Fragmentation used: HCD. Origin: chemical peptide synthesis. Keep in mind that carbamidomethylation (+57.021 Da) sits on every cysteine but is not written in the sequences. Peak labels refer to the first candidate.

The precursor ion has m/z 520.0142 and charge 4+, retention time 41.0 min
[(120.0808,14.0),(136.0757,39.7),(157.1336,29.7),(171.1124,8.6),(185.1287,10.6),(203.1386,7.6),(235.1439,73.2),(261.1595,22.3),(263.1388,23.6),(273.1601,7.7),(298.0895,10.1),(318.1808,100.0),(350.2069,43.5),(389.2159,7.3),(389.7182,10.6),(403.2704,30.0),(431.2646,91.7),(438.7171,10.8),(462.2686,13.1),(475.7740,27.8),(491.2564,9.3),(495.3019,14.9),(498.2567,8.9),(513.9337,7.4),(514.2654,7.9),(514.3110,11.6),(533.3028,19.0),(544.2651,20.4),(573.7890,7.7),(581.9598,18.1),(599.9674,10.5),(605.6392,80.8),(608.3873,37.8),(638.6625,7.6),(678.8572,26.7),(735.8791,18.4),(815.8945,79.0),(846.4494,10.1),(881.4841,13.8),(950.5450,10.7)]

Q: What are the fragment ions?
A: 605.6392 y15+++, 815.8945 y13++, 235.1439 a2, 136.0757 imm(Y), 157.1336 internal AI-CO, 678.8572 y11++, 263.1388 b2, 544.2651 y13+++, 735.8791 y12++, 581.9598 y14+++, 185.1287 internal AI, 846.4494 y7, 171.1124 internal VA, 573.7890 y9++, 638.6625 y16+++

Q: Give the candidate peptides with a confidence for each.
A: YVAICNPLHYPDLMSRK
Assignment confidence: 0.99
Runners-up: none

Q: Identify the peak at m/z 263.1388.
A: Assignment for m/z 263.1388: b2, i.e. the first 2 residues (YV), charge 1+.

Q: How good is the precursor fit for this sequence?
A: The error is -0.4 ppm relative to the theoretical m/z of 520.0144.

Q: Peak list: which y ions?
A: y7, y9, y11, y12, y13, y14, y15 and y16.